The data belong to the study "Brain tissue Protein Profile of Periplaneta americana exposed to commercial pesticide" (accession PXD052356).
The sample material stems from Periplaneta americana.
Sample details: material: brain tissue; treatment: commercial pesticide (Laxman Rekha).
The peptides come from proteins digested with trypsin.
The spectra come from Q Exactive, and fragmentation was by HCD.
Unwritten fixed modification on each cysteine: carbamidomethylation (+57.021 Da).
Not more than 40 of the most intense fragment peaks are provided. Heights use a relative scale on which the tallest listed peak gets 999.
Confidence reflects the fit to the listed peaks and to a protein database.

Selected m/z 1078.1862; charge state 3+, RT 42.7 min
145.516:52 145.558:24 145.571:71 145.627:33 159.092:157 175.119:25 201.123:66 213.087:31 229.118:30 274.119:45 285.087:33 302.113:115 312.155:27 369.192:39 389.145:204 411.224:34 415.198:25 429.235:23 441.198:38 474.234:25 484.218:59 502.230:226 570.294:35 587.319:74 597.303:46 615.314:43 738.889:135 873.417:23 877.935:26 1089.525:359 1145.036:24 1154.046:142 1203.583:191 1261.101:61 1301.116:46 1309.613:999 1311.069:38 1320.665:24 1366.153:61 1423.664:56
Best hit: LSWDLPDVEPYYYDRPFQTAYNPNLR
Assignment confidence: fairly high
Modified residues: none | Elemental formula: C151H210N36O44 | Calculated monoisotopic mass: 3231.5302 Da | Precursor error: +2.0 ppm | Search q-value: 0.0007 | From protein: Hexamerin (ANN_14361, A0ABQ8SW43) | Protein's organism: Periplaneta americana | Neutral mass: 3231.537 Da
Labelled peaks:
159.092 Imm-W
175.119 y1
201.123 b2
213.087 int PD
229.118 int DL
274.119 int SW
302.113 int WD
312.155 int PDV
369.192 b3-H2O
389.145 int SWD
415.198 int WDL
441.198 int DLPD
474.234 a4
484.218 b4-H2O
502.230 b4
587.319 a5
597.303 b5-H2O
615.314 b5
738.889 y12²⁺
877.935 y14²⁺
1089.525 y17²⁺
1145.036 y18-H2O²⁺
1154.046 y18²⁺
1203.583 y19²⁺
1261.101 y20²⁺
1301.116 y21-NH3²⁺
1309.613 y21²⁺
1320.665 y11
1366.153 y22²⁺
1423.664 y23²⁺